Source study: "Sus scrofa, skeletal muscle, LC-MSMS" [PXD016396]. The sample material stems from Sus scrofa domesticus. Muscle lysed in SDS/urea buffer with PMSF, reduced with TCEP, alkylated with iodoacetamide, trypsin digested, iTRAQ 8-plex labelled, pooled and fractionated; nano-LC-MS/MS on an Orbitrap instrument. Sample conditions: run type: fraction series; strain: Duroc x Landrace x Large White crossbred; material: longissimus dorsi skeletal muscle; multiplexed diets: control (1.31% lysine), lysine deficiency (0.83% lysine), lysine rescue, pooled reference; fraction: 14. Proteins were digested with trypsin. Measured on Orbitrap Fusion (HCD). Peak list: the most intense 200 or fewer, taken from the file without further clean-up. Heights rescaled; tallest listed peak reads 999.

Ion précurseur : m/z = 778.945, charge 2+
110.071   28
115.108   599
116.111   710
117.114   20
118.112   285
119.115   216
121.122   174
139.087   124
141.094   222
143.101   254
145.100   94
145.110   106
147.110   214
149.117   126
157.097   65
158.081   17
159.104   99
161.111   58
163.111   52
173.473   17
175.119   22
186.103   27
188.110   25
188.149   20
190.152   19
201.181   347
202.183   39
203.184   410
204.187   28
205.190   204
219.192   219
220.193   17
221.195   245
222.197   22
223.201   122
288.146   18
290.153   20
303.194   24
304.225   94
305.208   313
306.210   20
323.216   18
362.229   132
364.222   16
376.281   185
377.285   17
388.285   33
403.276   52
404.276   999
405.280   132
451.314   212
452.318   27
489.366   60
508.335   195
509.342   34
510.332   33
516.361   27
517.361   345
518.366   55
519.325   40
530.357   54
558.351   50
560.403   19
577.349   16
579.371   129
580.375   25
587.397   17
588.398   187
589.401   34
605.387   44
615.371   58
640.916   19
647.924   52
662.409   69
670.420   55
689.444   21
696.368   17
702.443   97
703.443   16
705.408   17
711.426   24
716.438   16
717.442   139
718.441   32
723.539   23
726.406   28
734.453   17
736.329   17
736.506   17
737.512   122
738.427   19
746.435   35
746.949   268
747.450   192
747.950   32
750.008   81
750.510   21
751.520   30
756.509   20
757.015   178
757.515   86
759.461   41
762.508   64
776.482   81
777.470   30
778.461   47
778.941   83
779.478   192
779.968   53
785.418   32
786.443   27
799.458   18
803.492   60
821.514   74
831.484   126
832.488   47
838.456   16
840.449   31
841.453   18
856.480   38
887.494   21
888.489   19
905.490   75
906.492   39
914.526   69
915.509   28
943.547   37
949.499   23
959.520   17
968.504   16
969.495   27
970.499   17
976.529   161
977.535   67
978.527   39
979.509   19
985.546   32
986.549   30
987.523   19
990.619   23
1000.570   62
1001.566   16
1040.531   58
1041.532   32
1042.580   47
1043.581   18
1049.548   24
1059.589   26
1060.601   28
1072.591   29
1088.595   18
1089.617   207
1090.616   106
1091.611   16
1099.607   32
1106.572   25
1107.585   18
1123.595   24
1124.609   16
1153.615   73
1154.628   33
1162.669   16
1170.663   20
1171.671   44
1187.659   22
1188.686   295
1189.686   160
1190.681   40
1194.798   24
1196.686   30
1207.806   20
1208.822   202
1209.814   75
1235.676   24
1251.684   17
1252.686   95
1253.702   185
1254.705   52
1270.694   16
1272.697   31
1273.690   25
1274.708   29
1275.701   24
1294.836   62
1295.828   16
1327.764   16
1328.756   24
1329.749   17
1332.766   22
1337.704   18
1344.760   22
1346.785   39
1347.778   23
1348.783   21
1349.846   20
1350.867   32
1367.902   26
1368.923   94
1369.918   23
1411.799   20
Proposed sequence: (itraq8)-VIAENM(ox)AGK(itraq8)
Certainty: firm
Elemental formula: C53[13C]14H117N17[15N]2O20S
Monoisotopic mass: 1555.8853 Da
Share of listed intensity explained: 46%
Precursor neutral mass: 1555.875 Da
Ion assignments: 115.108: reporter ion; 116.111: reporter ion; 117.114: reporter ion; 118.112: reporter ion; 119.115: reporter ion; 121.122: reporter ion; 305.208: intact tag; 306.210: intact tag M+1; 376.281: a1; 377.285: a1 M+1; 404.276: b1; 405.280: b1 M+1; 451.314: y1; 452.318: y1 M+1; 489.366: a2; 508.335: y2; 509.342: y2 M+1; 517.361: b2; 518.366: b2 M+1; 560.403: a3; 579.371: y3; 580.375: y3 M+1; 588.398: b3; 589.401: b3 M+1; 662.409: y4-CH4SO; 689.444: a4; 717.442: b4; 718.441: b4 M+1; 726.406: y4; 746.949: p-CH4SO++; 747.450: p-CH4SO++ M+1; 747.950: p-CH4SO++ M+2; 778.941: p++; 803.492: a5; 831.484: b5; 832.488: b5 M+1; 840.449: y5; 841.453: y5 M+1; 905.490: y6-CH4SO; 906.492: y6-CH4SO M+1; 969.495: y6; 970.499: y6 M+1; 976.529: y7-CH4SO; 977.535: y7-CH4SO M+1; 1040.531: y7; 1041.532: y7 M+1; 1042.580: b8-CH4SO; 1043.581: b8-CH4SO M+1; 1049.548: b7; 1089.617: y8-CH4SO; 1090.616: y8-CH4SO M+1; 1091.611: y8-CH4SO M+2; 1106.572: b8; 1153.615: y8; 1154.628: y8 M+1
Probably mixed in: (itraq8)-GPVGPSGPPGK(itraq8) (2+), giving 558.351: b3; 605.387: y3; 615.371: b4; 702.443: y4; 759.461: y5; 799.458: b6; 856.480: b7; 943.547: y7; 1000.570: y8; 1196.686: y10